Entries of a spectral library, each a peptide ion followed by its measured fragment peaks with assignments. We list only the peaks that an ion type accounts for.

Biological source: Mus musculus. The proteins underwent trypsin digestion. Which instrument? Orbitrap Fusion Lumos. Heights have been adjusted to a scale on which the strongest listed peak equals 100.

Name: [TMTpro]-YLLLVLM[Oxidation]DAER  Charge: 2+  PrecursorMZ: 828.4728
(136.076, 100) (imm. Y) / (158.092, 23) (y1-NH3) / (175.119, 99) (y1) / (305.214, 78) (tag ion) / (375.199, 73) (y3) / (440.283, 23) (a1) / (468.278, 55) (b1) / (581.362, 42) (b2) / (694.446, 51) (b3) / (785.416, 17) (y7-CH4SO) /
(807.530, 54) (b4) / (906.598, 35) (b5) / (1124.666, 31) (y10-CH4SO)
Probability: 99%

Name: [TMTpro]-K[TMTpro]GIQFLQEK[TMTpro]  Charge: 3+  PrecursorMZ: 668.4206
(120.081, 10) (imm. F) / (305.214, 36) (tag ion) / (451.320, 100) (y1) / (454.315, 8) (b3^2) / (562.352, 8) (y2-H2O) / (580.362, 16) (y2) / (708.422, 13) (y3) / (821.504, 8) (y4) / (879.627, 12) (a3) / (1035.679, 25) (b4) /
(1154.754, 11) (a5) / (1182.749, 16) (b5)
Probability: 99%